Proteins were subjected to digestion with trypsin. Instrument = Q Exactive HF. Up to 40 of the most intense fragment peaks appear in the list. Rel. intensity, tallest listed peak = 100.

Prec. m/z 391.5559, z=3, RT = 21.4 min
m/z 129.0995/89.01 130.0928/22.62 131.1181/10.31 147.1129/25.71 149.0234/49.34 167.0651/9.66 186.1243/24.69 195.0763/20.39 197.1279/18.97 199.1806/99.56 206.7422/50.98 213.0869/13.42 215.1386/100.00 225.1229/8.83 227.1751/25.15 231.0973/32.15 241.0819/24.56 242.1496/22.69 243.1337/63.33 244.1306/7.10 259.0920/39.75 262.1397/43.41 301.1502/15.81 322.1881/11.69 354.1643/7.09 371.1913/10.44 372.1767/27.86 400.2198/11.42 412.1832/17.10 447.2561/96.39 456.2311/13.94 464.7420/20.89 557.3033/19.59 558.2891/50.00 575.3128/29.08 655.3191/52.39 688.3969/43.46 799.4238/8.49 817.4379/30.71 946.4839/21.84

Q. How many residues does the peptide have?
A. 10 residues.

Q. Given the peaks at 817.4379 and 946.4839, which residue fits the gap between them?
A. Gap 129.0460: glutamate (E), residue mass 129.0426.

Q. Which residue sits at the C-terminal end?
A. It is lysine (K).

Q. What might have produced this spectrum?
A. ILEELQGKDK
Est. probability: 99%
Next best: none close

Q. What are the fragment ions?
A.
- internal LE-CO, 215.1386
- a2, 199.1806
- y4, 447.2561
- internal LE, 243.1337
- y5-NH3, 558.2891
- y6, 688.3969
- y2, 262.1397
- internal EE, 259.0920
- internal EE-CO, 231.0973
- y7, 817.4379
- y5, 575.3128
- internal LEE, 372.1767
- y1, 147.1129
- b2, 227.1751
- internal GK, 186.1243
- internal EE-H2O, 241.0819
- internal LQ, 242.1496
- y8, 946.4839
- y8-H2O++, 464.7420
- y5-H2O, 557.3033
- internal GKD, 301.1502
- y7-H2O++, 400.2198
- internal ELQ, 371.1913
- internal LE-H2O, 225.1229
- y7-H2O, 799.4238
- y2-H2O, 244.1306
- internal LEE-H2O, 354.1643

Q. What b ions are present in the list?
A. b2.